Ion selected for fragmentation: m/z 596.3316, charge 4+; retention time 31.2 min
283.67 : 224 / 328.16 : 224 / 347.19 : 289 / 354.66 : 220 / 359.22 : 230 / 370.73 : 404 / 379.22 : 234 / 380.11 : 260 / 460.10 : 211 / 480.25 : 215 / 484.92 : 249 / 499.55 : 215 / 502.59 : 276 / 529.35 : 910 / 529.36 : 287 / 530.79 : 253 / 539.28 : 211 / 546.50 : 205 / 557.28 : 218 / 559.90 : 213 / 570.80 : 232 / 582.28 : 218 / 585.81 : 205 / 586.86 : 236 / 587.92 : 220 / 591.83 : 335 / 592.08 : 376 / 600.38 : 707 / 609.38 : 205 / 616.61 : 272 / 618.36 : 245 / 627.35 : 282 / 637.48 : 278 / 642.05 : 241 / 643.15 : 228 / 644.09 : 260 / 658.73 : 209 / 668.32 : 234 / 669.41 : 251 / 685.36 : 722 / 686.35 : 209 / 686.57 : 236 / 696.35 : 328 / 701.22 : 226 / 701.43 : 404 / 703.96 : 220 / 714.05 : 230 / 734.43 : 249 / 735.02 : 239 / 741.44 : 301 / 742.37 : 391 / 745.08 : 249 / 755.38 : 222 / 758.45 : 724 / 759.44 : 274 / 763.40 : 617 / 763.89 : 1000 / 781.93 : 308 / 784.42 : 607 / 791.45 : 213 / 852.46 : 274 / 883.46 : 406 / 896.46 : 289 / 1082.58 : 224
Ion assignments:
529.35 → y4
600.38 → y5 +A
701.43 → y6 +T
758.45 → y7 +G
685.36 → b6
784.42 → b7 +V
1082.58 → b10 +QAV
763.40 → b14++
668.32 → b6-NH3
883.46 → b17-NH3++
591.83 → precursor-H2O++++
592.08 → precursor-NH3++++
763.89 → b14++ 13C
Call: GKEQELVQAVKAEDVGTAQRLL (90%)
Mods: none | Calculated mass: 2381.2914 Da | Precursor error: +2.5 ppm | Share of listed intensity explained: 36% | Cleavages seen: 8 of 21 | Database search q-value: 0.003 | From protein: Caskin-1 (Caskin1, Q6P9K8) | Protein positions: 2-23 | Residues whose order the peaks leave open: G1-L6, Q8-V10, K11-D14, Q19-L22

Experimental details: The biological source of the sample is Mus musculus. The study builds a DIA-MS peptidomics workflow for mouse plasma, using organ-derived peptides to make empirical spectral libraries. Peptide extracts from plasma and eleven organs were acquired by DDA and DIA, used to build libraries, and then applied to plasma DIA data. Conditions of this sample: material: cerebellum; extract: endogenous peptide extract. Was there a digestion step? No, the peptides were measured without protease treatment. The mass spectrometer was timsTOF HT.